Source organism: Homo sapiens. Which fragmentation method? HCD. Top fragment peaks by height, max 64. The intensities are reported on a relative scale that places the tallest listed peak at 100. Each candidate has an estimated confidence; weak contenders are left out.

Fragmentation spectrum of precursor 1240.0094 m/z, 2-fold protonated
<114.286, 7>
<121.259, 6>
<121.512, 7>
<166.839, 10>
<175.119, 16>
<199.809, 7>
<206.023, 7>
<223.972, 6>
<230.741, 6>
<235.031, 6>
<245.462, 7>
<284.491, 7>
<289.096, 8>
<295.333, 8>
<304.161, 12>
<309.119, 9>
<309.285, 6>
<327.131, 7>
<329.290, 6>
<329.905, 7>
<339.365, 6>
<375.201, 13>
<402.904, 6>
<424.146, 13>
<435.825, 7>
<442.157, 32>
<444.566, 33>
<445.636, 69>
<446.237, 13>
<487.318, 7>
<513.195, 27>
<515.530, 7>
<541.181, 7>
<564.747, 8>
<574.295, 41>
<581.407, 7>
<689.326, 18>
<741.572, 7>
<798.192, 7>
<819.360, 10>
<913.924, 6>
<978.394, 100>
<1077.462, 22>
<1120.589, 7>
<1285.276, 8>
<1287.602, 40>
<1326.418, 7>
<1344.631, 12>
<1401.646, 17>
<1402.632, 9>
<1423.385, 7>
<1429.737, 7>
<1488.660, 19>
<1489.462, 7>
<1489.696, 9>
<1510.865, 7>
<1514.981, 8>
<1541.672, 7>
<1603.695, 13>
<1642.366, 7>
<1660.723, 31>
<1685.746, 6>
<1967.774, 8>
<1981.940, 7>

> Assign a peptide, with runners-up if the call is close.
EGGTDAC(cam)QGDSGGPLVC(cam)EDQAAER (0.99)

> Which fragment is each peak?
  175.12 y(1)
  289.10 int C(cam)Q
  304.16 y(2)
  327.13 b(4)-H2O
  375.20 y(3)
  442.16 b(5)-H2O
  446.24 y(4)
  513.20 b(6)-H2O
  574.30 y(5)
  689.33 y(6)
  978.39 y(8)
  1077.46 y(9)
  1287.60 y(11)
  1344.63 y(12)
  1401.65 y(13)
  1488.66 y(14)
  1603.70 y(15)
  1660.72 y(16)

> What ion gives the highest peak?
mz=978.394; ion=y(8); description=the last 8 residues (CEDQAAER), charge 1+

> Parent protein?
Coagulation factor XII (F12, P00748), residues 553 to 576.

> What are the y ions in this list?
y1, y2, y3, y4, y5, y6, y8, y9, y11, y12, y13, y14, y15 and y16.

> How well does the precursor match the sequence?
Using the theoretical m/z of 1240.0084, one obtains an error of +0.8 ppm.